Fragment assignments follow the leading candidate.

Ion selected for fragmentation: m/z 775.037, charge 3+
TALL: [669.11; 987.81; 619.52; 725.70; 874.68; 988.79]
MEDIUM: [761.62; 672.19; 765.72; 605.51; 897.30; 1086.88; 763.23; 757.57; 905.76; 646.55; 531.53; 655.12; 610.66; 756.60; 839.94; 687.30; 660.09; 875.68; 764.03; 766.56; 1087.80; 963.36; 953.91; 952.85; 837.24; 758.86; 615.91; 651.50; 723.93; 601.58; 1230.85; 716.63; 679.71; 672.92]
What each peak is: 531.53 (y5), 610.66 (b11-H2O++), 619.52 (b11++), 646.55 (y6), 651.50 (b6), 660.09 (b12-H2O++), 669.11 (b12++), 716.63 (b13-H2O++), 723.93 (y19+++), 725.70 (b13++), 761.62 (y7), 837.24 (y15++), 874.68 (y8), 875.68 (y8 isotope), 897.30 (b16++), 905.76 (y16++), 953.91 (b17++), 963.36 (y17++), 987.81 (y9), 988.79 (y9 isotope), 1086.88 (y10), 1087.80 (y10 isotope)
Top hit: GPDEDHAYNTHVLLDDLGSVR
ID confidence: confident, 99%
Calculated monoisotopic mass: 2322.0877 Da; Share of listed intensity explained: 67%; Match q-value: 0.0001; Observed mass: 2322.089 Da

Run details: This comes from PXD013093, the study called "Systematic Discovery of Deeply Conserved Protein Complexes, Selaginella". Sample from Selaginella moellendorffii. Recorded for this sample: run type: fraction series; material: green tissue; extract: native protein extract, size exclusion chromatography; fraction: SEC fraction 26. The sample was digested using trypsin. The data come from Orbitrap Fusion Lumos. Fragment masses are of low resolution, good to about 0.5 m/z.